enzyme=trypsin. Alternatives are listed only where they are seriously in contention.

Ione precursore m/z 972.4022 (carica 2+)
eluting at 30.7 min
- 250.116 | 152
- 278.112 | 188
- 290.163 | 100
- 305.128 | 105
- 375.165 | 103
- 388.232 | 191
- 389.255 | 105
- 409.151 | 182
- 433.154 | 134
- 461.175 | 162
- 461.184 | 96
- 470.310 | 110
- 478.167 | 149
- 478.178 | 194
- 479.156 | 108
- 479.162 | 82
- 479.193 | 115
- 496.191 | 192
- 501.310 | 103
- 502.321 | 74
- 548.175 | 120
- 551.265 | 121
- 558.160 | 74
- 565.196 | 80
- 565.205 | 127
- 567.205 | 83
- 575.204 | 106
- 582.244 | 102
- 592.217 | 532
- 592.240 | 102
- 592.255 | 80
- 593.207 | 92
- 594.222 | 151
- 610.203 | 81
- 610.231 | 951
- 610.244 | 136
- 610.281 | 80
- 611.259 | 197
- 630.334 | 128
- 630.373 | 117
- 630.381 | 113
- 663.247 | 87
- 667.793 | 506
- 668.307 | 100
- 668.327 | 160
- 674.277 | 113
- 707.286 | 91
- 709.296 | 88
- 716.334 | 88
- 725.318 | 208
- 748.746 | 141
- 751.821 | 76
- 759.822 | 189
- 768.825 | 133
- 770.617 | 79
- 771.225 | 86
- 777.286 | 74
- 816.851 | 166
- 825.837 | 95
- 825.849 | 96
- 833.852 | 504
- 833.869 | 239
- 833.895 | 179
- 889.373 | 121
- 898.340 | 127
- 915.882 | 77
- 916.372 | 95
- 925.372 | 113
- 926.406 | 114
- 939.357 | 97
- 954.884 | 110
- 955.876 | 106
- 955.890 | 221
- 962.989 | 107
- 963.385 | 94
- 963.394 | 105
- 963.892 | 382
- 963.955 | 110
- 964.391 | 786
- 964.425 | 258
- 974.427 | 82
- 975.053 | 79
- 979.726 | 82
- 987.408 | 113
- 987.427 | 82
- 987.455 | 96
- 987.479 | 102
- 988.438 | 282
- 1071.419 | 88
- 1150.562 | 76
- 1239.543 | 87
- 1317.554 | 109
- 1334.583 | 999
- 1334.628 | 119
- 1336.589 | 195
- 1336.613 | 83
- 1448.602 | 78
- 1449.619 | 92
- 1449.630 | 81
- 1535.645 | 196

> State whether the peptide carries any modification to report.
Yep: phosphorylation on Y10.

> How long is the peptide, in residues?
A total of 15 residues.

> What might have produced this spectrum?
  NYMSNPSYNY(ph)EIVNR [high]

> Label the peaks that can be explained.
388.232 = y3, 501.310 = y4, 987.427 = y7, 1334.583 = y10, 667.793 = y10²⁺, 1448.602 = y11, 1535.645 = y12, 833.852 = y13²⁺, 278.112 = b2, 409.151 = b3, 496.191 = b4, 610.231 = b5, 707.286 = b6, 1071.419 = b9, 1317.554 = y10-NH3, 759.822 = y12-NH3²⁺, 478.178 = b4-H2O, 479.162 = b4-NH3, 592.217 = b5-H2O, 593.207 = b5-NH3, 777.286 = b7-NH3, 939.357 = b8-H2O, 250.116 = a2, 963.394 = precursor-H2O²⁺, 963.892 = precursor-NH3²⁺, 964.391 = precursor-NH3²⁺ 13C